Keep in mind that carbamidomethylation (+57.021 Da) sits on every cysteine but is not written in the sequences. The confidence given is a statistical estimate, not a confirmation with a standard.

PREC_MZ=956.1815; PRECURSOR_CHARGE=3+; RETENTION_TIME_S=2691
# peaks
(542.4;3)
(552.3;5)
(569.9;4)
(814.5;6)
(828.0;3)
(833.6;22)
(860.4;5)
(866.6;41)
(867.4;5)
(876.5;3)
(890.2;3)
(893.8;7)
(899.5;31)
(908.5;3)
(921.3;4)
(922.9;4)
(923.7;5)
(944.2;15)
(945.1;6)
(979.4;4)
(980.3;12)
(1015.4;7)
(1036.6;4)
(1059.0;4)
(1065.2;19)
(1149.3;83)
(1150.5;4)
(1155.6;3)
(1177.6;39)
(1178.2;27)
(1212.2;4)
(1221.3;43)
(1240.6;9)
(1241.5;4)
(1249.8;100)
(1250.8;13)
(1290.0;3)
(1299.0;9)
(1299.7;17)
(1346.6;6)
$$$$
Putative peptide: VAVVGSGPAGLATAHYLTSVGHAVTVFER (0.99)
Formula: C129H204N36O38
Monoisotopic mass: 2865.5137 Da
Matched intensity: 76%
Bonds covered: 13 of 28
Source protein: Glutamate synthase (NADH) small subunit (C8U37_10540, A0A2T5IMU9)
Location: 154-182
Taxon: Trichococcus patagoniensis
Assigned peaks:
a7: 542.4
b7-H2O: 552.3
b18^2+ or y25^3+: 833.6
y26^3+: 866.6
y27^3+: 899.5
b11: 908.5
b12: 979.4
y18^2+: 980.3
y9: 1015.4
y19^2+: 1036.6
b23^2+: 1059.0
y20^2+: 1065.2
y22^2+: 1149.3
y23^2+: 1177.6
y24-H2O^2+: 1212.2
y24^2+: 1221.3
y25-H2O^2+: 1240.6
y25^2+: 1249.8
y26^2+: 1299.0
b28^2+: 1346.6

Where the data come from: Origin (species): Trichococcus patagoniensis. The protease here was trypsin. The fragmentation method was CID, and the measurements were made on LTQ Orbitrap. Fragment tolerance: 0.5 m/z.